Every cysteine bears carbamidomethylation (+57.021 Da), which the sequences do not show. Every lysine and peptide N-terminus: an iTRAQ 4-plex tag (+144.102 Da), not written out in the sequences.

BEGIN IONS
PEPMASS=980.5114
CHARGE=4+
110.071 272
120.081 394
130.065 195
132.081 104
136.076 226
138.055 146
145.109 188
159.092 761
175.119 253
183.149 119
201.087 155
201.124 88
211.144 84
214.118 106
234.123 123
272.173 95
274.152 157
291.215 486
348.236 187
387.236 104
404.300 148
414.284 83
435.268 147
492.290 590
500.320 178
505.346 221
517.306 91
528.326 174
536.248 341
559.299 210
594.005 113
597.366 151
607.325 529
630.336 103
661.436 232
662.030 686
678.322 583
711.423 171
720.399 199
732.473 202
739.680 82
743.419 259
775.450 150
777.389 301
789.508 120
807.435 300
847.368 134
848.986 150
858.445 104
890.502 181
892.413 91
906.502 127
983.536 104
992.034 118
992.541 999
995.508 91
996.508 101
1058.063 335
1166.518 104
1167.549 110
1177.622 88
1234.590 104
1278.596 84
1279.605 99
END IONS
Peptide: TIGTKPVAHIDQFTADMLGSAELAEEVSLNGSGK
Confidence: fairly confident, 90%
Alternative assignments: none in contention
Elemental formula: C162[13C]9H280N43[15N]3O56S
Share of listed intensity explained: 43%
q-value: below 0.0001
Observed mass: 3918.016 Da
Order taken from the database: T1-T4, P6-H9, I10-D11, T14-D16, L18-N30
Annotated peaks: 110.071 (immonium H), 120.081 (immonium F), 145.109 (cleaved tag), 201.087 (AE internal), 201.124 (SL internal), 291.215 (y1), 348.236 (y2), 435.268 (y3), 492.290 (y4), 517.306 (b4), 528.326 (GTKP internal), 597.366 (b9^2+), 662.030 (b16^3+), 711.423 (b11^2+), 775.450 (b12^2+), 789.508 (b5), 848.986 (b13^2+), 890.502 (b14-H2O^2+), 983.536 (b16-H2O^2+), 992.541 (b16^2+), 1058.063 (b17^2+), 1177.622 (b20-H2O^2+)

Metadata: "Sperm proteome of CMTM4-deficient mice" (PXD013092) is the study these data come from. Sample species: Mus musculus. Pooled sperm proteins reduced with DTT, alkylated with iodoacetamide, trypsin digested overnight, iTRAQ labelled; analysed on a Q Exactive. The peptides result from digestion with trypsin. The instrument was Q Exactive.